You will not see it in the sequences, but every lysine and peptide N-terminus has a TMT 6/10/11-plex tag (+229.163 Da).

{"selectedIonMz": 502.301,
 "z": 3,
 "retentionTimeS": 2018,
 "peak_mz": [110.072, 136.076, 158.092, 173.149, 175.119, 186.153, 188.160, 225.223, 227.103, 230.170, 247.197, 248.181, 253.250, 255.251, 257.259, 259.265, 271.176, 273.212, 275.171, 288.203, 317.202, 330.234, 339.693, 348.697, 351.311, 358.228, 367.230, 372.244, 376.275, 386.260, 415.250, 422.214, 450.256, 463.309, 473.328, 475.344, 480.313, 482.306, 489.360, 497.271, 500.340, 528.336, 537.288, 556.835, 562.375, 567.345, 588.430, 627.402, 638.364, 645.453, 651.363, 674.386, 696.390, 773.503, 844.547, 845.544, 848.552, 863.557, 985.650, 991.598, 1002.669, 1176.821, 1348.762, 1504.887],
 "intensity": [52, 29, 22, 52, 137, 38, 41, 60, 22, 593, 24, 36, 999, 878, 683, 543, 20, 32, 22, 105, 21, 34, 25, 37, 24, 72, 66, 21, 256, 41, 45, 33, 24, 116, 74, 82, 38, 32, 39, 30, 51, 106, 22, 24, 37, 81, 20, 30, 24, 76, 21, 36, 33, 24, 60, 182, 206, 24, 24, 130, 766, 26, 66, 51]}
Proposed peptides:
#1 YGSPKPEIR, probability 0.90
Chemical formula: C63[13C]8H115N15[15N]2O18 | Backbone bonds with an ion: 6 of 8 | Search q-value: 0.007 | From protein: mitochondrial processing peptidase (KIW84_034697, A0A9D4Y4M4) | Order not shown by the fragments: P4-K5, P6-E7
Explained peaks: immonium Y (136.076), y1-NH3 (158.092), y1 (175.119), tag ion (230.170), y2-NH3 (271.176), y2 (288.203), b2 (450.256), y4-NH3 (497.271), b3 (537.288), y8^2 (556.835), b5 (991.598), p (1504.887)

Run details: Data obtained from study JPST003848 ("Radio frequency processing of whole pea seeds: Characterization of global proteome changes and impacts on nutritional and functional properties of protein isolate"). Organism(s): Lathyrus oleraceus subsp. oleraceus. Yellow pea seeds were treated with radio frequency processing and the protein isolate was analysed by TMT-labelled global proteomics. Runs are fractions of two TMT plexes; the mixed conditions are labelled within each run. Digestion protease: trypsin. Instrument used: Q Exactive.